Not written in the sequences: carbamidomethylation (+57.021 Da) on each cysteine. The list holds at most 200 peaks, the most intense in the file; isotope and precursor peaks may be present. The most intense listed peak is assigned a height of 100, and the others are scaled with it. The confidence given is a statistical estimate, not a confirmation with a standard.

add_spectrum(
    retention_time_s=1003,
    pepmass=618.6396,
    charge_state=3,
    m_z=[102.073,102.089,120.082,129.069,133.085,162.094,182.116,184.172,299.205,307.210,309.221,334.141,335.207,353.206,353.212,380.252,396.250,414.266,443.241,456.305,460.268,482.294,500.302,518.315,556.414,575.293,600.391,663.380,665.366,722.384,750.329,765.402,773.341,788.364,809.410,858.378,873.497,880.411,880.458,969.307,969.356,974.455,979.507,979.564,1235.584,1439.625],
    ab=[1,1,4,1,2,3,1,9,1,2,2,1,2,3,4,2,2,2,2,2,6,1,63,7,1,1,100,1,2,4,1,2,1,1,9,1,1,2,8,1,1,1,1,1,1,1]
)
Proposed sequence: GFEQIADNVASGFETIR
Assignment confidence: probable, 90%
Other possibilities: -
Modified residues: none; Molecular formula: C81H124N22O28; Theoretical neutral mass: 1852.8955 Da; Precursor error: +0.8 ppm; Bonds covered: 6 of 16; Precursor neutral mass: 1852.897 Da; Residues whose order the peaks leave open: G1-E3, Q4-I5, A6-V9, F13-R17
Fragment annotation:
665.366,y5
722.384,y6
809.410,y7
880.458,y8
334.141,b3
575.293,b5
974.455,b9
858.378,b8-NH3
120.082,imm. F

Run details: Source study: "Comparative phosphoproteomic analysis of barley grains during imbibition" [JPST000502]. Sample conditions: organism: Hordeum vulgare; strain: Golden Promise; material: embryo; extract: phosphopeptide enrichment (HAMMOC, titania). Proteolytic enzyme: trypsin. Instrument = TripleTOF 5600.